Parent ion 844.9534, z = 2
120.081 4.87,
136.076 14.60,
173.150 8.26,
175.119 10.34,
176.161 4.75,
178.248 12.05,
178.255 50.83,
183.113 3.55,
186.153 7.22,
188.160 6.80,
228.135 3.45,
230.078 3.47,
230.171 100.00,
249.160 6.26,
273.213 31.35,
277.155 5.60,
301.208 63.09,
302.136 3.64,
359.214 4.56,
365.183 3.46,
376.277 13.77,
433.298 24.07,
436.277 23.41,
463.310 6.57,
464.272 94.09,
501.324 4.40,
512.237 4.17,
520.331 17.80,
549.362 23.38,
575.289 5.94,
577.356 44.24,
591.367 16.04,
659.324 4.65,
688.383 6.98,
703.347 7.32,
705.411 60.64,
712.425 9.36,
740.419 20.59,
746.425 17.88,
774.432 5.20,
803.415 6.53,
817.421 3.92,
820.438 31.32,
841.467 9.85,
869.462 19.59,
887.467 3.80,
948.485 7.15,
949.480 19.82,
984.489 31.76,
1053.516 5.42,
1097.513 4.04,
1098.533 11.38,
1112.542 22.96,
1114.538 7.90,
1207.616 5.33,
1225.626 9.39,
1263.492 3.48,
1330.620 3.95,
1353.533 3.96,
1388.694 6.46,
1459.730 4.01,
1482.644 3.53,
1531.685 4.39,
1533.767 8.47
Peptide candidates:
1. (+229.16)-AYIYEN(+0.98)NASGK(+229.16) | high
Chemical formula: C70[13C]8H119N15[15N]2O24; Monoisotopic mass: 1687.8823 Da; Error: +5.9 ppm; Intensity explained: 76%; From protein: Elongation factor G (Dhaf_2972, B8FYS2); Protein positions: 183-193; Neutral mass: 1687.892 Da; Stretches of unproven order: none
Explained peaks:
| m/z | ion |
|---|---|
| 136.076 | imm. Y |
| 230.078 | internal N(+0.98)N |
| 230.171 | tag ion |
| 249.160 | internal YI-CO |
| 273.213 | a1 |
| 277.155 | internal YI |
| 301.208 | b1 |
| 376.277 | y1 |
| 433.298 | y2 |
| 436.277 | a2 |
| 464.272 | b2 |
| 520.331 | y3 |
| 549.362 | a3 |
| 577.356 | b3 |
| 591.367 | y4 |
| 688.383 | y5-NH3 |
| 705.411 | y5 |
| 712.425 | a4 |
| 740.419 | b4 |
| 803.415 | y6-NH3 |
| 820.438 | y6 |
| 841.467 | a5 |
| 869.462 | b5 |
| 949.480 | y7 |
| 984.489 | b6 |
| 1098.533 | b7 |
| 1112.542 | y8 |
| 1207.616 | y9-H2O |
| 1225.626 | y9 |
| 1388.694 | y10 |

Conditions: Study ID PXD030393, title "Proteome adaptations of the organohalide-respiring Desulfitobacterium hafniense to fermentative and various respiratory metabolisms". Derived from Desulfitobacterium hafniense DCB-2. Digest: trypsin. Instrument: Orbitrap Fusion Lumos; fragmentation: HCD.